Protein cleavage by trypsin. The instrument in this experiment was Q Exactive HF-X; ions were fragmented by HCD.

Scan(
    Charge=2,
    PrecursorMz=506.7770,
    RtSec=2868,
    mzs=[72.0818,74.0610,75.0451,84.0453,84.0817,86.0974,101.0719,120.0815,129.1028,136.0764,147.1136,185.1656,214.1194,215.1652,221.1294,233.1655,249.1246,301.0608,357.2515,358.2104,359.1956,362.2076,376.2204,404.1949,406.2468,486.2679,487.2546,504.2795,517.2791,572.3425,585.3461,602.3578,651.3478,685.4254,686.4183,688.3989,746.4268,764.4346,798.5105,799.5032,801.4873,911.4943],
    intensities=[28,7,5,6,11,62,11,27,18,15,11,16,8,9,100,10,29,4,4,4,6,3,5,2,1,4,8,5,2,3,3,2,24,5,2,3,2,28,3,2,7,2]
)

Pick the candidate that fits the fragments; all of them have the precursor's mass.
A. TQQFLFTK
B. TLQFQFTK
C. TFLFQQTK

C. Matched b and y ions stand at 2 for A, 2 for B and 8 for C.

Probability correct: 0.99
Peak annotations:
  221.13 a2
  86.10 immonium L/I
  249.12 b2
  764.43 y6
  120.08 immonium F
  651.35 y5
  129.10 y1-H2O
  147.11 y1
  101.07 immonium Q
  84.08 immonium K-NH3
  487.25 y4-NH3
  74.06 a1
  84.05 immonium Q-NH3
  359.20 y3-NH3
  504.28 y4
  376.22 y3
  486.27 y4-H2O
  358.21 y3-H2O
  362.21 b3
  404.19 int(FQQ)
  517.28 int(LFQQ)
  746.43 y6-H2O
  911.49 y7